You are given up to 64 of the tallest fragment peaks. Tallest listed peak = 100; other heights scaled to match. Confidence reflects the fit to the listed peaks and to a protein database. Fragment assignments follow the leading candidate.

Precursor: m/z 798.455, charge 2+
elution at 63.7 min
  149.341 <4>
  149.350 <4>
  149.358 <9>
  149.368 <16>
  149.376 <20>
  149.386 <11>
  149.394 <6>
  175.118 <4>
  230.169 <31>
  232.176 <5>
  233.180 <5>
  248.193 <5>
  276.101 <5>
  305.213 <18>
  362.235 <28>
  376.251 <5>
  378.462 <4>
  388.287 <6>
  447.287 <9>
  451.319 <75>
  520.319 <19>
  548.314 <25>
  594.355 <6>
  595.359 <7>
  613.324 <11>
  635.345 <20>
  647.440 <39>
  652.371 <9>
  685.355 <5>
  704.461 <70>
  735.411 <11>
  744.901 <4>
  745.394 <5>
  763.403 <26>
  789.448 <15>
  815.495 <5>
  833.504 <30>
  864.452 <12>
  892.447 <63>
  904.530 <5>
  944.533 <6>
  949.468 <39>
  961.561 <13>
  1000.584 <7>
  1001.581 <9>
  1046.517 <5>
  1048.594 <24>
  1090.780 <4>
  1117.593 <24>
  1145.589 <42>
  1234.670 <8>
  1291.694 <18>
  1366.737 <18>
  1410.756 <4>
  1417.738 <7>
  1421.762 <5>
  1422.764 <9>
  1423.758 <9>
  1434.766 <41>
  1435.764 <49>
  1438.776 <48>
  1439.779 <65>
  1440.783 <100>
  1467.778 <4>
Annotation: 451.319 is y(1); 647.440 is y(3); 704.461 is y(4); 833.504 is y(5); 961.561 is y(6); 1048.594 is y(7); 1234.670 is y(8); 362.235 is b(1); 548.314 is b(2); 635.345 is b(3); 763.403 is b(4); 892.447 is b(5); 949.468 is b(6); 1046.517 is b(7); 1145.589 is b(8); 815.495 is y(5)-H2O; 944.533 is y(6)-NH3; 745.394 is b(4)-H2O; 520.319 is a(2); 735.411 is a(4); 864.452 is a(5); 1117.593 is a(8); 789.448 is prec-H2O 2+; 305.213 is whole tag
Top candidate: [TMTpro]-GWSQEGPVK[TMTpro]
Estimated confidence: 99%
Chemical formula: C60[13C]14H116N14[15N]4O20
Monoisotopic mass: 1594.8964 Da
Matched intensity: 51%
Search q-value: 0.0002
Source protein: 182 kDa tankyrase-1-binding protein (TNKS1BP1, Q9C0C2)
Protein's organism: Homo sapiens
Neutral mass: 1594.895 Da
Residues whose order the peaks leave open: none

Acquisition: The sample was sourced from Homo sapiens. Sample conditions: strain: GSC456; material: glioblastoma stem cells; health: glioblastoma; fraction: 04. Cleaved with trypsin. Instrument used: Orbitrap Fusion Lumos. Fragmentation used: HCD.